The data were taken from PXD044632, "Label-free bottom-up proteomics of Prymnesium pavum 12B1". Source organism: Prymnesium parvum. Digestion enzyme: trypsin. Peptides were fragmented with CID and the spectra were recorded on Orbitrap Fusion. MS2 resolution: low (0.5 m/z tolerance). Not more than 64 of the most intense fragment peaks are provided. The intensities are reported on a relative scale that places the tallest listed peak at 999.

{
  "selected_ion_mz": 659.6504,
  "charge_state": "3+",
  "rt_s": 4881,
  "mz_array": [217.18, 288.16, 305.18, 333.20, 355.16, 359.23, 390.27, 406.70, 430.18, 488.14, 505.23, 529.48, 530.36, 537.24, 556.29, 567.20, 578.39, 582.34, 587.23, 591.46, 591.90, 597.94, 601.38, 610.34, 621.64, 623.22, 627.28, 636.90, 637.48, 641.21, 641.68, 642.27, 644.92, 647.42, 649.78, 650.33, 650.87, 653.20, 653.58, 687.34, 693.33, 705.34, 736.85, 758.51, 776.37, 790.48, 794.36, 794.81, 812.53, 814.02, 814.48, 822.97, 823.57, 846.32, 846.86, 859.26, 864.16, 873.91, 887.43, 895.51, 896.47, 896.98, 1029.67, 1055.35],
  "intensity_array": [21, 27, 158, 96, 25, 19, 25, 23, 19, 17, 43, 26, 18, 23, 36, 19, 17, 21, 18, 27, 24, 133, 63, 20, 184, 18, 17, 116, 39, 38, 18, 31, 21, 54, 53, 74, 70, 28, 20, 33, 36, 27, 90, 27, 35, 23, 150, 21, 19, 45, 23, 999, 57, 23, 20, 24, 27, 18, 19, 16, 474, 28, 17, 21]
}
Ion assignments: 355.16 y3, 537.24 y10++, 601.38 y12++, 636.90 y13++, 693.33 y14++, 736.85 y15++, 794.36 y16++, 822.97 y17++, 896.47 y18++, 597.94 y18+++, 621.64 y19+++, 333.20 b4, 390.27 b5, 505.23 b6, 705.34 b8, 776.37 b9, 687.34 b8-H2O, 305.18 a4
Best hit: GGAFGDSLAGAGGENTFLHAK (probable, 90%)
Formula: C86H129N25O29
Calculated mass: 1975.9388 Da
Intensity explained: 68%
Source protein: Uncharacterized protein (AB1Y20_001363, A0AB34KCC6)
Location: 208-228
Species: Prymnesium parvum
Neutral mass: 1975.929 Da
Order not fixed by the main ion series: G10-A11, G12-L18, H19-K21